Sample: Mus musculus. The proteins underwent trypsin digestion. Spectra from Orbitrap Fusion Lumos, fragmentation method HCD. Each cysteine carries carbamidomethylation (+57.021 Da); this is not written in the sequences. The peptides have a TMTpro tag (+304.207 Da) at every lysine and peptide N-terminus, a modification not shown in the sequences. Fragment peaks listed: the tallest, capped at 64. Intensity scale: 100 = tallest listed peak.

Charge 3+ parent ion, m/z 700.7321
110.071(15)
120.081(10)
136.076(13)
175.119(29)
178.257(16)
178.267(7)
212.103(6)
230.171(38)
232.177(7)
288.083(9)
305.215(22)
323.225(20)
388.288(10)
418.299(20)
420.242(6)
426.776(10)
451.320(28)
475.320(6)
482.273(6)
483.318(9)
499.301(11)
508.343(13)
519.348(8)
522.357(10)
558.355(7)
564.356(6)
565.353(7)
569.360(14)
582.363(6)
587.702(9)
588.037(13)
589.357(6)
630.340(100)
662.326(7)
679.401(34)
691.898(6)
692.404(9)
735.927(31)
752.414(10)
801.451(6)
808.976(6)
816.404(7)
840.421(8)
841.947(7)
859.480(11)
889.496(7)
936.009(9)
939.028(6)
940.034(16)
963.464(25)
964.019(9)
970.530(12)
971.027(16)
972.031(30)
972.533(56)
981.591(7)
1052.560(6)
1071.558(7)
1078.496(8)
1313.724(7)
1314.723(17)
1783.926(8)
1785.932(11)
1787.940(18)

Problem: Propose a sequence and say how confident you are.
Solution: {"LTAKDFADMPNLR": "almost certain"}

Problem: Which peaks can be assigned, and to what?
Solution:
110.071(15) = unknown
120.081(10) = imm(F)
136.076(13) = unknown
175.119(29) = y(1)
178.257(16) = unknown
178.267(7) = unknown
212.103(6) = unknown
230.171(38) = unknown
232.177(7) = unknown
288.083(9) = unknown
305.215(22) = tag ion
323.225(20) = unknown
388.288(10) = unknown
418.299(20) = b(1)
420.242(6) = unknown
426.776(10) = unknown
451.320(28) = unknown
475.320(6) = unknown
482.273(6) = y(4)-17
483.318(9) = unknown
499.301(11) = y(4)
508.343(13) = unknown
519.348(8) = b(2)
522.357(10) = unknown
558.355(7) = unknown
564.356(6) = unknown
565.353(7) = unknown
569.360(14) = b(5)(2+)
582.363(6) = unknown
587.702(9) = unknown
588.037(13) = unknown
589.357(6) = unknown
630.340(100) = y(5)
662.326(7) = unknown
679.401(34) = unknown
691.898(6) = unknown
692.404(9) = unknown
735.927(31) = b(8)(2+)
752.414(10) = unknown
801.451(6) = b(9)(2+)
808.976(6) = unknown
816.404(7) = y(7)
840.421(8) = unknown
841.947(7) = y(12)(2+)
859.480(11) = unknown
889.496(7) = unknown
936.009(9) = unknown
939.028(6) = unknown
940.034(16) = unknown
963.464(25) = y(8)
964.019(9) = unknown
970.530(12) = unknown
971.027(16) = unknown
972.031(30) = unknown
972.533(56) = unknown
981.591(7) = unknown
1052.560(6) = unknown
1071.558(7) = unknown
1078.496(8) = y(9)
1313.724(7) = unknown
1314.723(17) = unknown
1783.926(8) = unknown
1785.932(11) = unknown
1787.940(18) = unknown

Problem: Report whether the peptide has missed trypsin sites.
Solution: Missed cleavages: 1; C-terminal to K4.

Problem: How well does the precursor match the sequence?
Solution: The calculated value is m/z 700.7304, and the resulting error is +2.4 ppm.

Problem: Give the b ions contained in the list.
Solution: b1, b2, b5, b8 and b9.